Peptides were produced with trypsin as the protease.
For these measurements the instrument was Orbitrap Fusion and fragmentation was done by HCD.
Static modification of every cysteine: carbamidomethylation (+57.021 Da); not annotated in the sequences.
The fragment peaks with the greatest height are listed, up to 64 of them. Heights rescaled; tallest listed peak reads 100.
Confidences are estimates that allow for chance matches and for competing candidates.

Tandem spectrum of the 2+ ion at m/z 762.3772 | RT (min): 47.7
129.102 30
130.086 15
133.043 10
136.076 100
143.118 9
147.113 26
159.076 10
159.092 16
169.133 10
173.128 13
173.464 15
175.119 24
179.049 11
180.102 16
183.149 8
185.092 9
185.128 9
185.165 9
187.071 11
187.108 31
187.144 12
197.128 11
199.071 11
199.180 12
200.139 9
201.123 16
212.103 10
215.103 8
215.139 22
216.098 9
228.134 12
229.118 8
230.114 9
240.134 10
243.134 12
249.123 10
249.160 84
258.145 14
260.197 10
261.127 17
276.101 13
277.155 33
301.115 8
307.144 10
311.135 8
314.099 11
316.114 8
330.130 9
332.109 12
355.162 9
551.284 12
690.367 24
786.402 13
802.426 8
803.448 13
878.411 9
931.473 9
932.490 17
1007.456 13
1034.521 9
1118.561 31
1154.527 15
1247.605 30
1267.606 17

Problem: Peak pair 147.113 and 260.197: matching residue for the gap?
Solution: It works out to 113.084, which fits leucine or isoleucine (L/I) (residue mass 113.084).

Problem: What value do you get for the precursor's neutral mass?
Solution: From (m/z − 1.00728) × 2 we get 1522.740 Da.

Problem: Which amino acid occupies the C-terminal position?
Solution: Lysine, K.

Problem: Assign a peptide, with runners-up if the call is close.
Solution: YLEGEEISVDEIK
Chance of being right: 99%

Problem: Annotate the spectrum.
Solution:
129.102  y1-H2O
130.086  y1-NH3
136.076  Imm-Y
147.113  y1
249.160  a2
260.197  y2
277.155  b2
316.114  internal-EGE
690.367  y6
803.448  y7
932.490  y8
1118.561  y10
1247.605  y11

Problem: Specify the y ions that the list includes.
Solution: y1, y2, y6, y7, y8, y10 and y11.